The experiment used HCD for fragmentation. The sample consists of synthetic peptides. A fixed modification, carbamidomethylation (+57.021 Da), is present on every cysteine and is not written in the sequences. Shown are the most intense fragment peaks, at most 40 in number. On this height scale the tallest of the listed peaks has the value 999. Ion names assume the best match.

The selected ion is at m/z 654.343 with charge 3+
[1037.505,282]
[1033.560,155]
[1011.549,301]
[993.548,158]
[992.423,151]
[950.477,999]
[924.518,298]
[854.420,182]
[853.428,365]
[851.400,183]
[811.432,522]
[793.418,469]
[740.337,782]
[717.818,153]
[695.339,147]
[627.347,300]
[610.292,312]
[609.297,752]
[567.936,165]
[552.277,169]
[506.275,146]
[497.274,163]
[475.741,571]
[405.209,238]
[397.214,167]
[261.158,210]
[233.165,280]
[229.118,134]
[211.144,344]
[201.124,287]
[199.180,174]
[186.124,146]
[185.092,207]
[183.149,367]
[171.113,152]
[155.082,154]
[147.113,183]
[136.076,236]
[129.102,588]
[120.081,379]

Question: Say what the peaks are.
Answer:
147.113: y1 +K
261.158: y2 +N
405.209: y4 +GS
552.277: y5 +F
609.297: y6 +G
740.337: y7 +M
853.428: y8 +L
950.477: y9 +P
475.741: y9++
1037.505: y10 +S
171.113: b2 +LG
627.347: b7
811.432: b9 +PS
924.518: b10 +L
1011.549: b11 +S
506.275: b11++
129.102: y1-H2O
793.418: b9-H2O
397.214: b9-H2O++
993.548: b11-H2O
497.274: b11-H2O++
183.149: internal-PL-CO
185.092: internal-PS
186.124: internal-GK
201.124: internal-SL
211.144: internal-PL
120.081: immonium F

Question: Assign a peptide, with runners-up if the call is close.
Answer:
* LGGKPSSPSLSPLMGFGSNK [99%]